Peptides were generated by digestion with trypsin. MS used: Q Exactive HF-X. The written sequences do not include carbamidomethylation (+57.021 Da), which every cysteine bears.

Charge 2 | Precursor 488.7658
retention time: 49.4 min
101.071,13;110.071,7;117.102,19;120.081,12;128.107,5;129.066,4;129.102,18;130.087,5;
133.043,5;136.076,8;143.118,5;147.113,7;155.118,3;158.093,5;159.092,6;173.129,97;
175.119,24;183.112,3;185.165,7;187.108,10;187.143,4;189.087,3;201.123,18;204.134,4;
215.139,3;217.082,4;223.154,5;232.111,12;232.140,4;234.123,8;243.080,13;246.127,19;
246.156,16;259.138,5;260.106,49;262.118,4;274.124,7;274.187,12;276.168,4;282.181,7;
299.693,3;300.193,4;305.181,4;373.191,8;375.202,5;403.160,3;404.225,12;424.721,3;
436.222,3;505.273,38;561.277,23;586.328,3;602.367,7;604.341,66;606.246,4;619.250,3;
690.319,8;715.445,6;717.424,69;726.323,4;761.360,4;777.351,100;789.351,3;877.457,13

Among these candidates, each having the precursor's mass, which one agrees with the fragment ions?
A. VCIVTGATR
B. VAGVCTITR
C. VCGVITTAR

Selected: A, VCIVTGATR. How many b and y ions does each candidate match? 9 for A, 4 for B and 5 for C.

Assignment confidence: almost certain
Fragment matches:
133.043,imm(C(cam))
158.093,y1-NH3
175.119,y1
232.111,a2
259.138,y2-NH3
260.106,b2
276.168,y2
373.191,b3
404.225,y4
505.273,y5
586.328,y6-H2O
604.341,y6
717.424,y7
877.457,y8